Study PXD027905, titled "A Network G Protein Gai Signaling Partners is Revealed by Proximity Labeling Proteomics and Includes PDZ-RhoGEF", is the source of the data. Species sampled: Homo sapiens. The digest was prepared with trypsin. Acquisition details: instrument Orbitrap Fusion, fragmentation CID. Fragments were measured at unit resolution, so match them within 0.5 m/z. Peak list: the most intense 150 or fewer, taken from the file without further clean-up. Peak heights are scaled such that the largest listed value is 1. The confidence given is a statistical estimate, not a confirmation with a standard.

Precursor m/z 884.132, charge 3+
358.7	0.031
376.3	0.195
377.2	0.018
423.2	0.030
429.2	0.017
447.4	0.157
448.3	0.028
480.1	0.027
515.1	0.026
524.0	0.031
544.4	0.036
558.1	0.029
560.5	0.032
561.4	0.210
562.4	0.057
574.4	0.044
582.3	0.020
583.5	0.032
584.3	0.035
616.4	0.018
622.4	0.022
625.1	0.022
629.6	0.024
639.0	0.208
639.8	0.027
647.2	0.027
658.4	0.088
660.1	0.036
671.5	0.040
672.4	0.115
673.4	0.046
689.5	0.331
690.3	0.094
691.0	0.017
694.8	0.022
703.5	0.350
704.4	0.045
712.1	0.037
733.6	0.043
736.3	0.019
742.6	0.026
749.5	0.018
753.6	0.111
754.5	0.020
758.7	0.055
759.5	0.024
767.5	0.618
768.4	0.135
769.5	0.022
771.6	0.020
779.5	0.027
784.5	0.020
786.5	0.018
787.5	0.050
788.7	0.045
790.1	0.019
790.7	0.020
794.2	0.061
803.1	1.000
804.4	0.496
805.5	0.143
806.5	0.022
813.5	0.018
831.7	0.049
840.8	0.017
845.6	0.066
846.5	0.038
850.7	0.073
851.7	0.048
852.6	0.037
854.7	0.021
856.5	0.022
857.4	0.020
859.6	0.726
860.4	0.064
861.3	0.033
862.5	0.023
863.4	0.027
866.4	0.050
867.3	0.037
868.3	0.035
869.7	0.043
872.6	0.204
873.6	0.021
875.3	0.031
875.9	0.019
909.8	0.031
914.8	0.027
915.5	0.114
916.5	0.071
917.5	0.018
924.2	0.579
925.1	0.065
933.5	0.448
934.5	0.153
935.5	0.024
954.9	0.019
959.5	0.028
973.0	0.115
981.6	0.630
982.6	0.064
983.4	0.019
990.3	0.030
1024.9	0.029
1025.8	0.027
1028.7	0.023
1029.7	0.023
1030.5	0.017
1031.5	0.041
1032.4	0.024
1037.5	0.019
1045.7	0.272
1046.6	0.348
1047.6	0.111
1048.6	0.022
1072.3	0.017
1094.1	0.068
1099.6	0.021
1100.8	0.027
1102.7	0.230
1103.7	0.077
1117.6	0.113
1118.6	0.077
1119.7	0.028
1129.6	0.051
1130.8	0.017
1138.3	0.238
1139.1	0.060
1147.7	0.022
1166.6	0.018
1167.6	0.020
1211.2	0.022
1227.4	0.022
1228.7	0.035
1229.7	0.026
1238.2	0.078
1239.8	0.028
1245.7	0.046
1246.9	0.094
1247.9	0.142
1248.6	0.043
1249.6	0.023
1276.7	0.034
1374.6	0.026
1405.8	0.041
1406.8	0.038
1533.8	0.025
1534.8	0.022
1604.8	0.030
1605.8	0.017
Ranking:
1. [TMT6plex]-K[TMT6plex]EENSTEEQALEDQNAK[TMT6plex]	99%
Monoisotopic mass: 2649.3702 Da | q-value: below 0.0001 | Protein: Something about silencing protein 10 (UTP3, Q9NQZ2)
Fragment annotation: {"376.3": "y1+", "377.2": "y1+ iso1", "447.4": "y2+", "448.3": "y2+ iso1", "544.4": "y3-NH3+", "561.4": "y3+", "562.4": "y3+ iso1", "639.0": "b7++", "671.5": "y4-H2O+", "672.4": "y4-NH3+", "673.4": "y4-NH3+ iso1", "689.5": "y4+", "690.3": "y4+ iso1", "703.5": "b8++", "767.5": "b9++", "787.5": "y5-NH3+", "803.1": "y12++ or b10++", "845.6": "b3+", "859.6": "b11++", "924.2": "b12++", "933.5": "y6+", "934.5": "y6+ iso1", "981.6": "b13++", "1045.7": "b14++", "1046.6": "y7+ or b5+", "1102.7": "b15++", "1117.6": "y8+", "1118.6": "y8+ iso1", "1138.3": "b16++", "1147.7": "b6+", "1245.7": "y9+", "1276.7": "b7+", "1374.6": "y10+", "1405.8": "b8+", "1406.8": "b8+ iso1", "1533.8": "b9+", "1534.8": "b9+ iso1"}